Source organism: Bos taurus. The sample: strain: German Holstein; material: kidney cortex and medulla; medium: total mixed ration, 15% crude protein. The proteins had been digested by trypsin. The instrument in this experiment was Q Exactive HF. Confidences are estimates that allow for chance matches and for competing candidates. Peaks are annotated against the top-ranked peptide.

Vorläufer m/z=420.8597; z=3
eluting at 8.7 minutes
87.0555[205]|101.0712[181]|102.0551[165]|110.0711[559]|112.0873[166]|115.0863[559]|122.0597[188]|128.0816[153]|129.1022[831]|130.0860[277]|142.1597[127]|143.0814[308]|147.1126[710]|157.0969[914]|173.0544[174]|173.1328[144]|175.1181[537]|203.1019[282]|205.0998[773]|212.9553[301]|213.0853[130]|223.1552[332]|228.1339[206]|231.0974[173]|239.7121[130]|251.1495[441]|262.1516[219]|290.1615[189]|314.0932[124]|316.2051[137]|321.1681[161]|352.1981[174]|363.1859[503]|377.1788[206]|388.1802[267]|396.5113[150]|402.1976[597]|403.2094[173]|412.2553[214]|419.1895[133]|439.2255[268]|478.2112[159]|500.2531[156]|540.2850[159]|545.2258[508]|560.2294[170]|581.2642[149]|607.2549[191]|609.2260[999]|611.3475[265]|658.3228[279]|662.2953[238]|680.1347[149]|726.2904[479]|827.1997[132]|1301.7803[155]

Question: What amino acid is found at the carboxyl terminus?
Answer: Lysine, written K.

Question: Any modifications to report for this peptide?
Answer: No modifications to list.

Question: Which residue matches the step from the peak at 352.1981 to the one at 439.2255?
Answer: A gap of 87.0274 fits serine (S), residue mass 87.0320.

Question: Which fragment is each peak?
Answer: 147.1126 y1 | 363.1859 y3 | 478.2112 y4 | 607.2549 y5 | 251.1495 b2 | 352.1981 b3 | 439.2255 b4 | 540.2850 b5 | 129.1022 y1-H2O | 130.0860 y1-NH3 | 231.0974 y4-NH3^2 | 223.1552 a2 | 87.0555 imm(N) | 102.0551 imm(E) | 110.0711 imm(H)

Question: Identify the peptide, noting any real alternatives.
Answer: HITSTNEDSEK
Estimated confidence: 99%

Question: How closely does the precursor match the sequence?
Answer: The calculated value is m/z 420.8616, and the resulting error is -4.5 ppm.

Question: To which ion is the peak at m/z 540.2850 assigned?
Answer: Peak at m/z 540.2850, assigned b5: the first 5 residues (HITST), charge 1+.

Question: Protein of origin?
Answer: Tubulointerstitial nephritis antigen (TINAG, Q3SZI1), residues 394 to 404.